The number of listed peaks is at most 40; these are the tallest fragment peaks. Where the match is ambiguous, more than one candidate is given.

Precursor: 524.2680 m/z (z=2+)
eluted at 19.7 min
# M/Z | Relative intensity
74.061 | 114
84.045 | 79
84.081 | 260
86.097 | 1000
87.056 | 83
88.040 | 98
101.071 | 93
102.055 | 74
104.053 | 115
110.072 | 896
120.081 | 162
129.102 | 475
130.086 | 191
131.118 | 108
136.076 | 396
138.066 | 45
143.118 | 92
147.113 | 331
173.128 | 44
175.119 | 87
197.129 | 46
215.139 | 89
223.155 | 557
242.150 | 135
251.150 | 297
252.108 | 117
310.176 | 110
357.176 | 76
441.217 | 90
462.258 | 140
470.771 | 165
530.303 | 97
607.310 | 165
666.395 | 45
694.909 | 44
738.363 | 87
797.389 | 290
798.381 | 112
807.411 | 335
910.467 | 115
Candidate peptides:
* HILQDMYK [confident]
Mods: none; Elemental formula: C47H74N12O13S; Precursor mass error: -0.4 ppm; Share of listed intensity explained: 75%; Protein match: THUMP domain-containing protein 1 (THUMPD1, Q9NXG2); Position in protein: 143-150; Observed mass: 1046.521 Da; Residues whose order the peaks leave open: L3-D5
Peaks accounted for: 84.045 immonium Q-NH3; 84.081 immonium K-NH3; 86.097 immonium L/I; 88.040 immonium D; 101.071 immonium Q; 104.053 immonium M; 110.072 immonium H; 129.102 y1-H2O; 130.086 y1-NH3; 136.076 immonium Y; 147.113 y1; 223.155 a2; 242.150 LQ internal; 251.150 b2; 310.176 y2; 357.176 LQD internal; 441.217 y3; 607.310 b5; 738.363 b6; 797.389 y6; 910.467 y7

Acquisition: The sample derives from Homo sapiens. Experimental condition: run type: fraction series; strain: Hep3B; material: cells; health: hepatocellular carcinoma; method: Q Exactive, data-dependent LC-MS/MS; fraction: fraction 6. Fragmentation by HCD.